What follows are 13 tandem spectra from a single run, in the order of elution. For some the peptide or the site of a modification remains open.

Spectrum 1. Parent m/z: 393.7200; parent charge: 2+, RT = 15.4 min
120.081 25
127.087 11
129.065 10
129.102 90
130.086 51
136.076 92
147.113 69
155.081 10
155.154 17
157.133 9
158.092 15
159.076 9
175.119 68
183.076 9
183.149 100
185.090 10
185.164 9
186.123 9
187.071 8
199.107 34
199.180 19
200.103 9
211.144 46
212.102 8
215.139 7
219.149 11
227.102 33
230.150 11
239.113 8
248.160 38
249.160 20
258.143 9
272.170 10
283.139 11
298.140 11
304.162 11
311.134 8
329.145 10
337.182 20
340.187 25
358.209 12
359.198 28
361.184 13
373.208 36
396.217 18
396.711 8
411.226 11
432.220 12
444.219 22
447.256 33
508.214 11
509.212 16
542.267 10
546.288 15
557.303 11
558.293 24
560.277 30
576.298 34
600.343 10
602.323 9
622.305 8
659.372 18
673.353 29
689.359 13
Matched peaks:
- y1-H2O, 129.10
- y1-NH3, 130.09
- y1, 147.11
- a2, 183.15
- y2-H2O, 186.12
- b2, 211.14
- internal-PEA, 298.14
- y7++, 337.18
- b3, 340.19
- y4-H2O, 358.21
- b4, 411.23
- y5, 447.26
- y6-H2O, 558.29
- y6, 576.30
- y7, 673.35
Rank 1: LPEAATGK
Confidence: 70%
Other candidates: something unlisted, 30%

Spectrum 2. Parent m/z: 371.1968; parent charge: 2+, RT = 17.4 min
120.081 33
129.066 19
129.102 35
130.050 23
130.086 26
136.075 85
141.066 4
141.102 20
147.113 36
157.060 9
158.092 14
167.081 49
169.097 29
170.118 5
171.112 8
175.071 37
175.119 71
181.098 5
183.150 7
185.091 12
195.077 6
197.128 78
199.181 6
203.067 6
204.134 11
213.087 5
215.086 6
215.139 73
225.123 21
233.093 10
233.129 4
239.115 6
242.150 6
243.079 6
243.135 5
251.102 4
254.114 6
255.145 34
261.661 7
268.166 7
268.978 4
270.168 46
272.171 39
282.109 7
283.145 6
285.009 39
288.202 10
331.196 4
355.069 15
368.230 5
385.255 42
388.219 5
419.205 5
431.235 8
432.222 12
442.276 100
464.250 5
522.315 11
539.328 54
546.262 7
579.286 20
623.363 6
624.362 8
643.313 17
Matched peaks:
- y1-NH3, 158.09
- a2, 175.07
- y1, 175.12
- b2, 203.07
- internal-GPI, 268.17
- y5++, 270.17
- b3-H2O, 282.11
- y2, 288.20
- y3-NH3, 368.23
- y3, 385.26
- y4, 442.28
- y5, 539.33
Rank 1: SDPGPIR
Confidence: 70%
Other candidates: DSPAVPR, 10%; something unlisted, 20%
More than one peptide fits the precursor and some of the fragments.

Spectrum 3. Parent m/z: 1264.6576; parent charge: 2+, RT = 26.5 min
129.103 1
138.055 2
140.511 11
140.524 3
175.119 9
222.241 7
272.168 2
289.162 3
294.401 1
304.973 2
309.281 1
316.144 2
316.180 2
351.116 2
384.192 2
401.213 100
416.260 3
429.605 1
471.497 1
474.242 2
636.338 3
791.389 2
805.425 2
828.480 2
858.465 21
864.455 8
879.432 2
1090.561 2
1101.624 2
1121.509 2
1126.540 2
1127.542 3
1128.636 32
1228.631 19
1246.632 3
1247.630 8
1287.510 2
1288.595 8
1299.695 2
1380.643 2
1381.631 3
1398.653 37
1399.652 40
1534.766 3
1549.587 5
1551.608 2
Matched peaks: -
Rank 1: not identified

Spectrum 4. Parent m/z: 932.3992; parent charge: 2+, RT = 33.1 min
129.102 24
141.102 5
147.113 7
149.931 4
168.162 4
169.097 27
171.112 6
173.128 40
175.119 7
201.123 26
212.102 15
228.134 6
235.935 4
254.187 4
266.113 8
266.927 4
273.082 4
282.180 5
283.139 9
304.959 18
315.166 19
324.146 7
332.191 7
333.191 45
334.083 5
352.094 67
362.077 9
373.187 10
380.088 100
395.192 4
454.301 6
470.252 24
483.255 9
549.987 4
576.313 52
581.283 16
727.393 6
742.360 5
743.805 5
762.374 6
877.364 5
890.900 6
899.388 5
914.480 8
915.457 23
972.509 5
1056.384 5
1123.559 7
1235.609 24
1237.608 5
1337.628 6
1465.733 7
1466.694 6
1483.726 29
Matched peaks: -
Rank 1: none found

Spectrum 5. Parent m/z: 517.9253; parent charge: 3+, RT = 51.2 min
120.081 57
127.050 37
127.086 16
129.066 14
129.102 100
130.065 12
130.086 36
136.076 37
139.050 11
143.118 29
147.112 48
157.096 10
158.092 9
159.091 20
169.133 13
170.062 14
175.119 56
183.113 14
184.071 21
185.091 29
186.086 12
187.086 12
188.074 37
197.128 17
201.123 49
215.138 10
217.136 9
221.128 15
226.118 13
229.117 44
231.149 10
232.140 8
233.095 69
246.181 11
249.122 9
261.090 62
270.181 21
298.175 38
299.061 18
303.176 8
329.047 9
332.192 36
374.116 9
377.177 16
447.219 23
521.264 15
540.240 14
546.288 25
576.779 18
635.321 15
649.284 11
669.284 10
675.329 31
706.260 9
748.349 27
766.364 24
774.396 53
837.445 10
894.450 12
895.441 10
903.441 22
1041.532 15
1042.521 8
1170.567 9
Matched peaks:
- y1-NH3, 158.09
- imm. W, 159.09
- y1, 175.12
- y2, 232.14
- y8++, 521.26
- y11-NH3++, 675.33
- y8, 1041.53
Rank 1: KGHSTRWWSHGGR
Confidence: 30%
Other candidates: something unlisted, 70%

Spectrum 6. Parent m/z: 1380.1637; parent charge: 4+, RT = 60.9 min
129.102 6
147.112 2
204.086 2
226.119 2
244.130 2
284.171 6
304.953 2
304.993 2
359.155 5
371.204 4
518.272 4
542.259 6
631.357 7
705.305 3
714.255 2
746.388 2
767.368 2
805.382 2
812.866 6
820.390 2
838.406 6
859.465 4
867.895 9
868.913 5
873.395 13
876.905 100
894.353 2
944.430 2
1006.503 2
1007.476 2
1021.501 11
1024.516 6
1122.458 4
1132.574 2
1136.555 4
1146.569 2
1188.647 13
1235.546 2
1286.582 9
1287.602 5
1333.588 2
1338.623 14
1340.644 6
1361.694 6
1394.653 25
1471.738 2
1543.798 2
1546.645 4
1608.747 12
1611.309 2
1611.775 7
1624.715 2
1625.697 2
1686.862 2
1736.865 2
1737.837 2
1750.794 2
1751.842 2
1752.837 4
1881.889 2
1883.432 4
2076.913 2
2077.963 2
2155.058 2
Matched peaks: -
Rank 1: no reliable match

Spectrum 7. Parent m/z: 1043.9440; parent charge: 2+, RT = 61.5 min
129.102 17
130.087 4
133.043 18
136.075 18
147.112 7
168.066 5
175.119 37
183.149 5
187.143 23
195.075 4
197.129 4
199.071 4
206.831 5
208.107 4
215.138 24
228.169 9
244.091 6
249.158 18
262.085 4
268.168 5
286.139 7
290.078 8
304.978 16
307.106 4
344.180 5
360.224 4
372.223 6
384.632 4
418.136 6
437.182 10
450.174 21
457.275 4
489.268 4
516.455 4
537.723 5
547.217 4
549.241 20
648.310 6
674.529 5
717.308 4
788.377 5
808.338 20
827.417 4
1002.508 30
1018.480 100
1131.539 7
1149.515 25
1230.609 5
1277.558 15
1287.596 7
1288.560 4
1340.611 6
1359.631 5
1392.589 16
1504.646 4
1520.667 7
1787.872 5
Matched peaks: -
Rank 1: unassigned
Several fragments fit a peptide of similar m/z: LYC[+57.0215]EQDQMPIC[+57.0215]VVC[+57.0215]DR/2 at m/z 1043.44, with y1 175.12, b3 437.18, y3 450.17, y4 549.24, y5 648.31, y8 1018.48, y9 1149.52, y12 1520.67

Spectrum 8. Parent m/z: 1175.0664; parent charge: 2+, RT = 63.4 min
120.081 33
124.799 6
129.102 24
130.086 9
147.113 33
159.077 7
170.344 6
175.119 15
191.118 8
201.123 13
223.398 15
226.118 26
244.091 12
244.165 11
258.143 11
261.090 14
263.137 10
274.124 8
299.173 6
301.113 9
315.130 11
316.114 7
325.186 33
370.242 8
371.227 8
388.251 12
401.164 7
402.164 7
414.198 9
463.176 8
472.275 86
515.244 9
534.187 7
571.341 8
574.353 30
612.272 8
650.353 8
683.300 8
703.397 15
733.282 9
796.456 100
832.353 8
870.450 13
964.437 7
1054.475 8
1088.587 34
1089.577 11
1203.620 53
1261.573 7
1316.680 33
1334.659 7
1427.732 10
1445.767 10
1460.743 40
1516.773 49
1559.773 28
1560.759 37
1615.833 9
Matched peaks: -
Rank 1: no reliable match

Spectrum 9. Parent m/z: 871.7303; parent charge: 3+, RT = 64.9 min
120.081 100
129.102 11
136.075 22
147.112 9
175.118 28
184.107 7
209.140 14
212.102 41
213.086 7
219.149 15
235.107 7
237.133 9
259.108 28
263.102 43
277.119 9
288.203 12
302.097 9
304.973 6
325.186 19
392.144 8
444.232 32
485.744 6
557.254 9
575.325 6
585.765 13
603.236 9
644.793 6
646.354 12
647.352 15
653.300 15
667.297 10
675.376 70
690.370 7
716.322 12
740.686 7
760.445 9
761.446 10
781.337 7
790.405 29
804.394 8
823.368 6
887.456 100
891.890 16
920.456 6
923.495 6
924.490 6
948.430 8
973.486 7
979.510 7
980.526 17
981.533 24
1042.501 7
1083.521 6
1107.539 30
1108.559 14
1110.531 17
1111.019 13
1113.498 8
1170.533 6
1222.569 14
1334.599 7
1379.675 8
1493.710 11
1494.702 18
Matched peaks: -
Rank 1: unidentified

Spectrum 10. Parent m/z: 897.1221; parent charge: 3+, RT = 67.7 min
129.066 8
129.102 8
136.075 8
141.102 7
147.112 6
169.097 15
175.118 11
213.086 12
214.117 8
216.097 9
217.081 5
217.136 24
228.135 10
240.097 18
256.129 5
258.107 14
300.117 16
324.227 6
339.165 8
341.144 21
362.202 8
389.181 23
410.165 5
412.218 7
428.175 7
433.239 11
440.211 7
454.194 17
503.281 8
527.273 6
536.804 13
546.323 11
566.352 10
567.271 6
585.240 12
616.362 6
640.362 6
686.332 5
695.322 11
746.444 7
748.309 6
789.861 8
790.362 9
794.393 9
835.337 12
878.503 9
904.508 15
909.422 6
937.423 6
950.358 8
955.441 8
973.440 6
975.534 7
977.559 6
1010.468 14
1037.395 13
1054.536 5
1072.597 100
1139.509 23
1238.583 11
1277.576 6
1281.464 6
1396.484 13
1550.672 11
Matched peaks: -
Rank 1: unknown

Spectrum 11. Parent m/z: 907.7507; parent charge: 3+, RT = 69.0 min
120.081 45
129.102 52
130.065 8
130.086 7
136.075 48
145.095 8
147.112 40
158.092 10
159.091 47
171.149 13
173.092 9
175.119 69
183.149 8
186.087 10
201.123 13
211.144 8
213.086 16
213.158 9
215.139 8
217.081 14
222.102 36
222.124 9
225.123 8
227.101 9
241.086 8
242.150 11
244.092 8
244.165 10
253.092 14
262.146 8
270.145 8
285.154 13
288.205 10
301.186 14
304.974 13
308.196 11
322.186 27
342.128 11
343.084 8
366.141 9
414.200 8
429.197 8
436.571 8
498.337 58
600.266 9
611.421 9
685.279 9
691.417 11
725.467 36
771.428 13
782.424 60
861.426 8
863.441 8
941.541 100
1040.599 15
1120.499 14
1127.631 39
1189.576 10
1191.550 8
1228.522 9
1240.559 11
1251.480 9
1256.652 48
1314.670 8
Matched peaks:
- a2, 145.10
- y1-NH3, 158.09
- imm. W, 159.09
- b2, 173.09
- y1, 175.12
- y2, 288.21
- y4, 498.34
- y5, 611.42
- y6, 725.47
- y8, 941.54
- y9, 1040.60
- y10, 1127.63
Rank 1: ATGKEDGDESSWDSESVSENLPLIR
Confidence: 90%
Other candidates: nothing close
Mass error: -4.1 ppm
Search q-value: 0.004
Protein: Predicted gene, 32916 (Gm32916, A0ABA7IXC5)

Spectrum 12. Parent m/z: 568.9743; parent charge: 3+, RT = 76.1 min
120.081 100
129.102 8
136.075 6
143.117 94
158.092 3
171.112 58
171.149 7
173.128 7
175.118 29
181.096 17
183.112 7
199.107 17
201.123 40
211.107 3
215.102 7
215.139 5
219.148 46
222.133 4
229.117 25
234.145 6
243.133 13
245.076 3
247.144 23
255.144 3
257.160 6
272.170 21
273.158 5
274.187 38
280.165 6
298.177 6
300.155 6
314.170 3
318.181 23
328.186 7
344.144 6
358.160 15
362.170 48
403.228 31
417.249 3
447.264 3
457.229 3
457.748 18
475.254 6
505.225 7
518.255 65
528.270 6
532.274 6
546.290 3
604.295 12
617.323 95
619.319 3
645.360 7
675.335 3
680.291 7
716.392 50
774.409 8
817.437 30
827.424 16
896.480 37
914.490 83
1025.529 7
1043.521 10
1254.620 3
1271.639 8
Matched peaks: -
Rank 1: no peptide assigned

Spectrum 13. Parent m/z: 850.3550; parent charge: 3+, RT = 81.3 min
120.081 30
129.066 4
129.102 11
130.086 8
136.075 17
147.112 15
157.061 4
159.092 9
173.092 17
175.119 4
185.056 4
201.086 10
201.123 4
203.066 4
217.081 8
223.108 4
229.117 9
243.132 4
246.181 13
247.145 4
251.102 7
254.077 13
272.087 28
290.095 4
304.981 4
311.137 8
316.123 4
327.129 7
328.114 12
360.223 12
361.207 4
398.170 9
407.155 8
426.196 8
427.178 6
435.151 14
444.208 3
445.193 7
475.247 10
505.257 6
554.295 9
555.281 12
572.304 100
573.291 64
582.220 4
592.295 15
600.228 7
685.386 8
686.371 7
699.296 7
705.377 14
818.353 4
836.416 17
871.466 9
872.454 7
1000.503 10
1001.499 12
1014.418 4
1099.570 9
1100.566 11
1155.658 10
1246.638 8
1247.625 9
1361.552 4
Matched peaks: -
Rank 1: none found

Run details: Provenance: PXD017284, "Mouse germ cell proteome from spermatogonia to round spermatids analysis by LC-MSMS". The biological source of the sample is Mus musculus. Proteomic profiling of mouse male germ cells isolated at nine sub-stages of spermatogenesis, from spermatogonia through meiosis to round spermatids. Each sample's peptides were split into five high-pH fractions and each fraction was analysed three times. Experimental condition: material: male germ cells; time: round spermatids; fraction: fraction 1. Protein cleavage by trypsin. The spectra come from Q Exactive HF, and fragmentation was by HCD.